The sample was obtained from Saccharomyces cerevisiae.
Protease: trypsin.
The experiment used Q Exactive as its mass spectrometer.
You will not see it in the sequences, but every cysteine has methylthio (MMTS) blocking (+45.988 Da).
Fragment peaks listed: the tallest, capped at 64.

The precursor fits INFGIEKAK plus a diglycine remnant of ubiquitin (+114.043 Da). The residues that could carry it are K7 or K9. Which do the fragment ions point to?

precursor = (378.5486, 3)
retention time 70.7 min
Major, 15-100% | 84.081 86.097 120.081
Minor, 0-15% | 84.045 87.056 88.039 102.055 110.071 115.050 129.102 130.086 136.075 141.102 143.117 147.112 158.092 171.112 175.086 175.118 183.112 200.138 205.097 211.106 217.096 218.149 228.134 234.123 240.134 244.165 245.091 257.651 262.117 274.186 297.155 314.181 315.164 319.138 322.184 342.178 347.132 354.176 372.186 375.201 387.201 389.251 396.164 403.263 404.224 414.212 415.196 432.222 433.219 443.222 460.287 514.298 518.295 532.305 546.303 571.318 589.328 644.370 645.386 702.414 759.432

Evidence: y1 at 147.112 and y2 at 218.149. Fits K7. Does not fit K9. Site assignment: K7 (INFGIEK[GG]AK).

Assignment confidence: good
Fragment matches:
L/I immonium	86.097
F immonium	120.081
K-NH3 immonium	84.081
y6	759.432
y4	589.328
int. NF-CO	234.123
y3	460.287
E-H2O immonium	84.045
E immonium	102.055
y2	218.149
b2	228.134
y1	147.112
y1-H2O	129.102
y4-H2O	571.318
N immonium	87.056
y5	702.414
b4	432.222
int. NF	262.117
int. NFG	319.138
y1-NH3	130.086
b2-NH3	211.106
b4-NH3	415.196
int. EK[GG]	372.186
int. GI-CO	143.117
a2	200.138
int. FG	205.097
int. K[GG]A	314.181
int. GI	171.112
b3	375.201
int. EK[GG]-H2O	354.176
int. EK[GG]A	443.222
b4-H2O	414.212